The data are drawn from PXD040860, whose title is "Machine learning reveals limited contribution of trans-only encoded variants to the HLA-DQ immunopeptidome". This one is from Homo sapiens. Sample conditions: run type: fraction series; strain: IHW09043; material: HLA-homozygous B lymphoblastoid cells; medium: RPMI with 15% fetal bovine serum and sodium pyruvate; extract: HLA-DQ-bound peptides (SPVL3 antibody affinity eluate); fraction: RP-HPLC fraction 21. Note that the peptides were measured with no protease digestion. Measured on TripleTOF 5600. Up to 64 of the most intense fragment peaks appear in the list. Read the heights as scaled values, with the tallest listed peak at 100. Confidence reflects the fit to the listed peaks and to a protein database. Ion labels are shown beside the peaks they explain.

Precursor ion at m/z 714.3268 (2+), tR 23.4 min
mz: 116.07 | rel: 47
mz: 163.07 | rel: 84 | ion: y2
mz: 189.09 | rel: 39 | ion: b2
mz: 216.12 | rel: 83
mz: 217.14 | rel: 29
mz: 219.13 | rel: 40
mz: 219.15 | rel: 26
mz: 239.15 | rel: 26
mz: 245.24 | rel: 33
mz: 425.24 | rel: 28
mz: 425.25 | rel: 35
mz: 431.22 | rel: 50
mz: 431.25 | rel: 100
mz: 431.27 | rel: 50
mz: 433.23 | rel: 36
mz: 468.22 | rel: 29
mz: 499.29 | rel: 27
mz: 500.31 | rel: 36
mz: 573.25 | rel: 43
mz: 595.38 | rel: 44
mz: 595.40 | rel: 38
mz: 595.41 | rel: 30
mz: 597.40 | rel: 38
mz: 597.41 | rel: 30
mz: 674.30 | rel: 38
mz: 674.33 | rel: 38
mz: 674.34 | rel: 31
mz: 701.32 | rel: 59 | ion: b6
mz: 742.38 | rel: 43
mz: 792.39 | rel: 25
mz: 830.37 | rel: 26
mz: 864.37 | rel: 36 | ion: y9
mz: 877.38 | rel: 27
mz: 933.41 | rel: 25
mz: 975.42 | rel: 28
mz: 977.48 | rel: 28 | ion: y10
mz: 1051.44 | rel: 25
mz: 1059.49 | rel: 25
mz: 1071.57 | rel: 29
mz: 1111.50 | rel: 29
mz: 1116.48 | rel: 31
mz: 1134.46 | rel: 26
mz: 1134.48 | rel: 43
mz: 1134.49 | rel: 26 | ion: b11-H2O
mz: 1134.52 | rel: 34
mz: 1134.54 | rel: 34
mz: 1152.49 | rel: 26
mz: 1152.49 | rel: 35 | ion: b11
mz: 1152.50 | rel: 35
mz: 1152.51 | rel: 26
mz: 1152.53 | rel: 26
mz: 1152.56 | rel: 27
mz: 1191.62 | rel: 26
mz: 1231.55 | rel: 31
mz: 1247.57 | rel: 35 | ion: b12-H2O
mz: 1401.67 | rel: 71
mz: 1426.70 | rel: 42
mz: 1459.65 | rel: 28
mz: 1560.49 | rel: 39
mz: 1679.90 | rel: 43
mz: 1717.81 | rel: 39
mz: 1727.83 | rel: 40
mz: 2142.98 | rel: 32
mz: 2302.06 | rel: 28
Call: TSFDIHYGSGSLSG
Chance of being right: 90%
PTMs: none
Elemental formula: C62H90N16O23
Calculated monoisotopic mass: 1426.6365 Da
Intensity explained: 15%
Bonds covered: 6 of 13
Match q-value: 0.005
Species: Homo sapiens